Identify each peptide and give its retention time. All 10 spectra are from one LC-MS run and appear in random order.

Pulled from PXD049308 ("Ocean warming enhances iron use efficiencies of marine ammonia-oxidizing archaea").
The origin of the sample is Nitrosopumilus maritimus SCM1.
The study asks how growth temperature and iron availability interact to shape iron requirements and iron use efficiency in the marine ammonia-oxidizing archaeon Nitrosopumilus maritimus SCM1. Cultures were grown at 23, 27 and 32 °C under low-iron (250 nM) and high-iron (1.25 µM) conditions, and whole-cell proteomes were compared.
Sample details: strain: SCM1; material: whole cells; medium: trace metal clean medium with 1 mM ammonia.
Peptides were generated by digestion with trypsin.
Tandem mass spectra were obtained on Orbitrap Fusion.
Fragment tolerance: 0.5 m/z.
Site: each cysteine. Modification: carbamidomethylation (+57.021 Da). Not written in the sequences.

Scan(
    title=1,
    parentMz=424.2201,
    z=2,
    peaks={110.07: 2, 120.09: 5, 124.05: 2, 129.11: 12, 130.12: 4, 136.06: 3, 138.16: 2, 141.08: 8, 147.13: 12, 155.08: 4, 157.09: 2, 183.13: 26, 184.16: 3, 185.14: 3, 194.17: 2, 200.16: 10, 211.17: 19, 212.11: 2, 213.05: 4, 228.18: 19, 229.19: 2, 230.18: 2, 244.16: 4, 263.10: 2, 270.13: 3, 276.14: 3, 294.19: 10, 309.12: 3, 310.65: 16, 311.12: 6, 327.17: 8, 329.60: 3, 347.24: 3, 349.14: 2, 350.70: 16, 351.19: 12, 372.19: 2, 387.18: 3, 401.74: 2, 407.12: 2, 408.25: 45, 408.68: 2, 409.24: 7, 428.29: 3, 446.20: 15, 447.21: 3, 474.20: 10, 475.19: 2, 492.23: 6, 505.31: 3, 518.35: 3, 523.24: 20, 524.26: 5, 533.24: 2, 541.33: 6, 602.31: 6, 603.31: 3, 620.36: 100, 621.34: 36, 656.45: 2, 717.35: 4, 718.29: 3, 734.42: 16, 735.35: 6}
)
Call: INPDGGFK
How sure: 0.99
Close rivals: nothing close
Fragment matches: {"147.13": "y1", "294.19": "y2", "351.19": "y3", "408.25": "y4", "523.24": "y5", "620.36": "y6", "310.65": "y6++", "734.42": "y7", "228.18": "b2", "129.11": "y1-H2O", "505.31": "y5-H2O", "602.31": "y6-H2O", "717.35": "y7-NH3", "211.17": "b2-NH3", "200.16": "a2", "120.09": "F immonium", "524.26": "y5 iso1", "621.34": "y6 iso1", "735.35": "y7 iso1"}
Retention time: 8.9 min

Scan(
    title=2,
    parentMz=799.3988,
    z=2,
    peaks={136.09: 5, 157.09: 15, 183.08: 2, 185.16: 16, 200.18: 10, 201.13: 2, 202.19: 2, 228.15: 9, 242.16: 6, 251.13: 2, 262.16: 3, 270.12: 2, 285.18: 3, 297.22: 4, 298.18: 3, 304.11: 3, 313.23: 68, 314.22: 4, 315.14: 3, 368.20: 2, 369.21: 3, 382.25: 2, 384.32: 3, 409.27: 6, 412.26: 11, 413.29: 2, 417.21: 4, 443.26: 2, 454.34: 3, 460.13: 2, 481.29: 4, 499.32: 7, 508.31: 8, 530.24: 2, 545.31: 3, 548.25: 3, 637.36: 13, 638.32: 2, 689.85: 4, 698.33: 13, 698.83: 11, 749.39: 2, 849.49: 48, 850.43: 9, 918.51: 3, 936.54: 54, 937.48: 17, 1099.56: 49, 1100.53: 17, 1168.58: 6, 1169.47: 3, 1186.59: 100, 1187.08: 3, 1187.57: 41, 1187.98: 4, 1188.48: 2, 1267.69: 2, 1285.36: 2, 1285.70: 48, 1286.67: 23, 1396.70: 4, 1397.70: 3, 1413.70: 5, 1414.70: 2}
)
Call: AIQVSYSPDEVFSR
How sure: 0.99
Close rivals: nothing close
Fragment matches: {"262.16": "y2", "409.27": "y3", "508.31": "y4", "637.36": "y5", "849.49": "y7", "936.54": "y8", "1099.56": "y9", "1186.59": "y10", "1285.70": "y11", "1413.70": "y12", "185.16": "b2", "313.23": "b3", "412.26": "b4", "499.32": "b5", "749.39": "b7", "918.51": "y8-H2O", "1168.58": "y10-H2O", "1267.69": "y11-H2O", "1396.70": "y12-NH3", "698.33": "y12-H2O++", "481.29": "b5-H2O", "285.18": "a3", "384.32": "a4", "157.09": "a2 or y1-H2O", "136.09": "Y immonium", "413.29": "b4 iso1", "638.32": "y5 iso1", "850.43": "y7 iso1", "937.48": "y8 iso1", "1100.53": "y9 iso1", "1286.67": "y11 iso1", "1397.70": "y12-NH3 iso1", "1414.70": "y12 iso1"}
Retention time: 29.3 min

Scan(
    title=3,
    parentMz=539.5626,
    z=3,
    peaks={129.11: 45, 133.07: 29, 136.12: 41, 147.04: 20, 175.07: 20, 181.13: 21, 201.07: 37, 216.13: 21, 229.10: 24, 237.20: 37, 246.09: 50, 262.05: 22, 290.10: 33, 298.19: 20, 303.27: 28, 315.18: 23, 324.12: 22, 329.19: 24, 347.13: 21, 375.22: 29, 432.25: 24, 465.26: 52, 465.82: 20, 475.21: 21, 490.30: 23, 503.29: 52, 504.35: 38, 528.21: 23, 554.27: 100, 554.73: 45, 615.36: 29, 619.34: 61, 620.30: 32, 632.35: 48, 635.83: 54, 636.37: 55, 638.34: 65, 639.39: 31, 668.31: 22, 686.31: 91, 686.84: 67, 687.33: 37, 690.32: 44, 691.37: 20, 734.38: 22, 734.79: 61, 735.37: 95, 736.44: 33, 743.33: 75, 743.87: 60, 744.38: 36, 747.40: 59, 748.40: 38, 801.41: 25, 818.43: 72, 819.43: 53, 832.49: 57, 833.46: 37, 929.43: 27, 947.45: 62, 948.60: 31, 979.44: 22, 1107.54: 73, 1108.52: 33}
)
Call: MNTYCEADEAERK
How sure: 0.99
Close rivals: nothing close
Fragment matches: {"147.04": "y1", "303.27": "y2", "432.25": "y3", "503.29": "y4", "632.35": "y5", "747.40": "y6", "818.43": "y7", "947.45": "y8", "1107.54": "y9", "554.27": "y9++", "635.83": "y10++", "686.31": "y11++", "743.33": "y12++", "246.09": "b2", "347.13": "b3", "129.11": "y1-H2O", "615.36": "y5-NH3", "801.41": "y7-NH3", "929.43": "y8-H2O", "734.38": "y12-H2O++", "229.10": "b2-NH3", "329.19": "b3-H2O", "136.12": "Y immonium", "948.60": "y8 iso1", "1108.52": "y9 iso1"}
Retention time: 6.3 min

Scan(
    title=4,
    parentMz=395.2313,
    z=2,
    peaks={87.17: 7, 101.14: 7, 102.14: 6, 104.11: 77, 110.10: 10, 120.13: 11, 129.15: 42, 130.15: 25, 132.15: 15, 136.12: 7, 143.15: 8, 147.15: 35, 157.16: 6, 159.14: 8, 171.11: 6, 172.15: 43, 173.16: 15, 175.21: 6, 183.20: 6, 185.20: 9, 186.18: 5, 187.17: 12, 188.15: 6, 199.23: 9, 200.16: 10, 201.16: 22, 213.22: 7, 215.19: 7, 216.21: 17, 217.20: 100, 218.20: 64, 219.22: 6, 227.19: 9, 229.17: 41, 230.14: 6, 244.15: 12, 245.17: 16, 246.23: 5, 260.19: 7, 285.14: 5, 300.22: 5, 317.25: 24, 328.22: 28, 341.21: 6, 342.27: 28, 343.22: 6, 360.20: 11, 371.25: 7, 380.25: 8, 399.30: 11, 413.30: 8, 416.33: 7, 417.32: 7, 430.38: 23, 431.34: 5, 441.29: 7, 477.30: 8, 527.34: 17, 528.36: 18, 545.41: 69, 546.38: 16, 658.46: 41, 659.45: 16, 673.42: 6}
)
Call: MLDLVAK
How sure: 0.99
Close rivals: nothing close
Fragment matches: {"147.15": "y1", "218.20": "y2", "317.25": "y3", "430.38": "y4", "545.41": "y5", "658.46": "y6", "245.17": "b2", "360.20": "b3", "129.15": "y1-H2O", "200.16": "y2-H2O", "201.16": "y2-NH3", "300.22": "y3-NH3", "413.30": "y4-NH3", "527.34": "y5-H2O", "528.36": "y5-NH3", "227.19": "b2-H2O", "342.27": "b3-H2O", "217.20": "a2", "431.34": "y4 iso1", "546.38": "y5 iso1", "659.45": "y6 iso1"}
Retention time: 19.9 min

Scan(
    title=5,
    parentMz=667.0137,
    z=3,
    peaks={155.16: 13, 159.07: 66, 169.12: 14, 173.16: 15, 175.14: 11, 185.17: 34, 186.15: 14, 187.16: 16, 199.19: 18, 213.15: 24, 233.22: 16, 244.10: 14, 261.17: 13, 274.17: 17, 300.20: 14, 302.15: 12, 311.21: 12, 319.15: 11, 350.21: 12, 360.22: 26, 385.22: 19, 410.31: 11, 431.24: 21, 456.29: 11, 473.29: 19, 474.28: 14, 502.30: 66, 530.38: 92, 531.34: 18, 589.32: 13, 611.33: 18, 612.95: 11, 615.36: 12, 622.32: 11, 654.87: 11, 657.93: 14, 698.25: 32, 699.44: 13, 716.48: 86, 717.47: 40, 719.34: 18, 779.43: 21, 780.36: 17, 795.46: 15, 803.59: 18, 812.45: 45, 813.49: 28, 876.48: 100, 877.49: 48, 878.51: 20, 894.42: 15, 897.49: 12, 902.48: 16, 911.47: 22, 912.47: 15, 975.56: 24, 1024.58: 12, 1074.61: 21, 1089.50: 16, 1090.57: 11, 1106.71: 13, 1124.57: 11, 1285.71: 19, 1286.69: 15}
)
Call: LVPGFEAPVNVCWGLANR
How sure: 0.99
Close rivals: nothing close
Fragment matches: {"175.14": "y1", "360.22": "y3", "473.29": "y4", "530.38": "y5", "716.48": "y6", "876.48": "y7", "975.56": "y8", "1089.50": "y9", "1285.71": "y11", "213.15": "b2", "1024.58": "b10", "185.17": "a2", "615.36": "a6", "159.07": "W immonium", "531.34": "y5 iso1", "717.47": "y6 iso1", "877.49": "y7 iso1", "1090.57": "y9 iso1", "1286.69": "y11 iso1"}
Retention time: 43.3 min

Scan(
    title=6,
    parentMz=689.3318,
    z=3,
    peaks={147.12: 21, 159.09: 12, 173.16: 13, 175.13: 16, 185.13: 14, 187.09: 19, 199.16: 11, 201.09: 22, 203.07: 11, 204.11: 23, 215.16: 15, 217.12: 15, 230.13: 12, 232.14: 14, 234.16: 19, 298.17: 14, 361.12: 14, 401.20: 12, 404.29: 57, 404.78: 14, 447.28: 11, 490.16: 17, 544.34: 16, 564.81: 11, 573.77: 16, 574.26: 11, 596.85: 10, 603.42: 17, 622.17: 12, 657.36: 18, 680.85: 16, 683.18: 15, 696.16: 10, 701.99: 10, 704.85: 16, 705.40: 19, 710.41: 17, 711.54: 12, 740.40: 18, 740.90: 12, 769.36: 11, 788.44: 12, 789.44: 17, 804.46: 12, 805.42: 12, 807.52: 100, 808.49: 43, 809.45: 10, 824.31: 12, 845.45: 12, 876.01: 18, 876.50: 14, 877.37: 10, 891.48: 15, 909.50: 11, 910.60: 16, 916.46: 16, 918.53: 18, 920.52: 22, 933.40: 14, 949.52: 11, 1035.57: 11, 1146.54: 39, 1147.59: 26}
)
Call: CAEELKNGEDIPFSDLTK
How sure: 0.99
Close rivals: nothing close
Fragment matches: {"147.12": "y1", "710.41": "y6", "807.52": "y7", "404.29": "y7++", "920.52": "y8", "1035.57": "y9", "232.14": "b2", "361.12": "b3", "490.16": "b4", "845.45": "b7", "1146.54": "b10", "573.77": "b10++", "564.81": "b10-H2O++", "204.11": "a2", "808.49": "y7 iso1", "1147.59": "b10 iso1"}
Retention time: 27.8 min

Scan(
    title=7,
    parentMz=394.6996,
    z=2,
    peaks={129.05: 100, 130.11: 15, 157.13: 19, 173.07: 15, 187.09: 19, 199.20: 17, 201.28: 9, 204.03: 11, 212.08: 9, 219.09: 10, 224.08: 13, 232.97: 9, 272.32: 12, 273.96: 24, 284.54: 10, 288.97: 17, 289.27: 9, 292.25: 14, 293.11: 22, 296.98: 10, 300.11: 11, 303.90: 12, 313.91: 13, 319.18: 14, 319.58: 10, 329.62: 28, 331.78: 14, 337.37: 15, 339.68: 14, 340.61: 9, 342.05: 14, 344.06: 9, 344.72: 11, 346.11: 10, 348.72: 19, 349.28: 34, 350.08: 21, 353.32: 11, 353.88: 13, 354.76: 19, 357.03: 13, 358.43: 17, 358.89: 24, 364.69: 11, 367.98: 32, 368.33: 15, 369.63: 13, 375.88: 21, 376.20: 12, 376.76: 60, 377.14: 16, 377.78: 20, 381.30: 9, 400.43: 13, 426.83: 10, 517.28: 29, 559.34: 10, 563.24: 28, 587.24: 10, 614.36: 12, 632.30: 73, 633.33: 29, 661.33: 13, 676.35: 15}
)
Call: GVDVENR
How sure: 0.95
Close rivals: nothing close
Fragment matches: {"288.97": "y2", "517.28": "y4", "632.30": "y5", "157.13": "b2", "614.36": "b6", "129.05": "a2", "633.33": "y5 iso1"}
Retention time: 2.1 min

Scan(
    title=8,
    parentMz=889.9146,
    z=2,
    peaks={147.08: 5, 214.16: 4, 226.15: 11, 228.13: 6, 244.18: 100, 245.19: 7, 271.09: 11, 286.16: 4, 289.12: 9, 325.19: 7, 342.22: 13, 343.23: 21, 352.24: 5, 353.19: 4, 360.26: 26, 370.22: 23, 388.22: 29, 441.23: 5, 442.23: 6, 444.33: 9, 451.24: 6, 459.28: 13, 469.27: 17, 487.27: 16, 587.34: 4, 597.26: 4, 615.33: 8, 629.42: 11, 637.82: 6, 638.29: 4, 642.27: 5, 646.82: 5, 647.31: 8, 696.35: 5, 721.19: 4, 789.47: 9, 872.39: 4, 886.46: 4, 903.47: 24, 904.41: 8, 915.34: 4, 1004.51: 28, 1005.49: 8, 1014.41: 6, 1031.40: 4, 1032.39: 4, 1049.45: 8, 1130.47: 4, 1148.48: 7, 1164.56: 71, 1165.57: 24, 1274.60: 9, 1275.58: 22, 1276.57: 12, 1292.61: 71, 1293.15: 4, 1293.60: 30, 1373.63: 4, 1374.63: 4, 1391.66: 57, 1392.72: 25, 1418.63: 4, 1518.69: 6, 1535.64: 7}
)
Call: GSSGVVQCTNCGQTVPK
How sure: 0.99
Close rivals: nothing close
Fragment matches: {"147.08": "y1", "244.18": "y2", "343.23": "y3", "444.33": "y4", "629.42": "y6", "789.47": "y7", "903.47": "y8", "1004.51": "y9", "1164.56": "y10", "1292.61": "y11", "646.82": "y11++", "1391.66": "y12", "696.35": "y12++", "289.12": "b4", "388.22": "b5", "487.27": "b6", "615.33": "b7", "1535.64": "b15", "226.15": "y2-H2O", "325.19": "y3-H2O", "886.46": "y8-NH3", "1274.60": "y11-H2O", "1275.58": "y11-NH3", "637.82": "y11-H2O++", "1373.63": "y12-H2O", "214.16": "b3-H2O", "271.09": "b4-H2O", "370.22": "b5-H2O", "469.27": "b6-H2O", "597.26": "b7-H2O", "1418.63": "b14-H2O", "1518.69": "b15-NH3", "360.26": "a5", "459.28": "a6", "587.34": "a7", "904.41": "y8 iso1", "1005.49": "y9 iso1", "1165.57": "y10 iso1", "1276.57": "y11-NH3 iso1", "1392.72": "y12 iso1"}
Retention time: 8.1 min

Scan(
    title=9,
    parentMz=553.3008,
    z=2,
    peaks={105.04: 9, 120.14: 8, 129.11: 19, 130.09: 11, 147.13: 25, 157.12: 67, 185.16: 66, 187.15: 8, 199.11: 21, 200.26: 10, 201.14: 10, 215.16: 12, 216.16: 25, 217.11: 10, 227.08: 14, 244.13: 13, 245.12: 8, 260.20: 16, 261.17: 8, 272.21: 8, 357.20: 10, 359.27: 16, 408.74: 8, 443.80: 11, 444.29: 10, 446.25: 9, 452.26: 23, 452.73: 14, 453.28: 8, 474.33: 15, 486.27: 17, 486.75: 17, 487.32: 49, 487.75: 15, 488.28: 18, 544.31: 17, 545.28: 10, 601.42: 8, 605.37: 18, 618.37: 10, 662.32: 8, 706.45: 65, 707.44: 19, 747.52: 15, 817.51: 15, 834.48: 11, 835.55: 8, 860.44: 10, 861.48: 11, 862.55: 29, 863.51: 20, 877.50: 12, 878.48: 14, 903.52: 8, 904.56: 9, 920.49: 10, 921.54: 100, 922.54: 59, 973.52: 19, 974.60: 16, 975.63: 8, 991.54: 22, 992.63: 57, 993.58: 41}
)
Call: IASQTMDVLK
How sure: 0.99
Close rivals: nothing close
Fragment matches: {"147.13": "y1", "260.20": "y2", "359.27": "y3", "474.33": "y4", "605.37": "y5", "706.45": "y6", "834.48": "y7", "921.54": "y8", "992.63": "y9", "185.16": "b2", "272.21": "b3", "129.11": "y1-H2O", "903.52": "y8-H2O", "157.12": "a2", "244.13": "a3", "544.31": "precursor-H2O++", "707.44": "y6 iso1", "922.54": "y8 iso1", "993.58": "y9 iso1"}
Retention time: 17.8 min

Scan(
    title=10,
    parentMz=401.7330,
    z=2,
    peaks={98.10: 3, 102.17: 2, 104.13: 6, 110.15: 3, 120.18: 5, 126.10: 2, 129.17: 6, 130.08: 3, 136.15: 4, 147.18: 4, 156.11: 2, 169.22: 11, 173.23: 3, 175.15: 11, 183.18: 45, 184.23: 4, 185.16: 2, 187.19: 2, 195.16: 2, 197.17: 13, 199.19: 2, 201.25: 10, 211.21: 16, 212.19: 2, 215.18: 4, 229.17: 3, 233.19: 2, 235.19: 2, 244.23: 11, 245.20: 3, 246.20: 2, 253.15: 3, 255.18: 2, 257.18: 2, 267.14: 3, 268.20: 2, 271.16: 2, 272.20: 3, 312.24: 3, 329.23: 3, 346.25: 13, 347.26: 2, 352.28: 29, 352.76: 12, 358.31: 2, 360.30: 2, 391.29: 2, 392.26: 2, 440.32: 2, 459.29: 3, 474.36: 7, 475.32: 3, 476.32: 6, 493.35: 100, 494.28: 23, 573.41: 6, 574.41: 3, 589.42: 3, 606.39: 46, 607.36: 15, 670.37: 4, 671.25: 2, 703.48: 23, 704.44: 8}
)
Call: VPIFGNR
How sure: 0.99
Close rivals: nothing close
Fragment matches: {"175.15": "y1", "346.25": "y3", "493.35": "y4", "606.39": "y5", "703.48": "y6", "352.28": "y6++", "197.17": "b2", "271.16": "y2-H2O", "272.20": "y2-NH3", "329.23": "y3-NH3", "476.32": "y4-NH3", "589.42": "y5-NH3", "169.22": "a2", "120.18": "F immonium", "494.28": "y4 iso1", "607.36": "y5 iso1", "704.44": "y6 iso1"}
Retention time: 17.5 min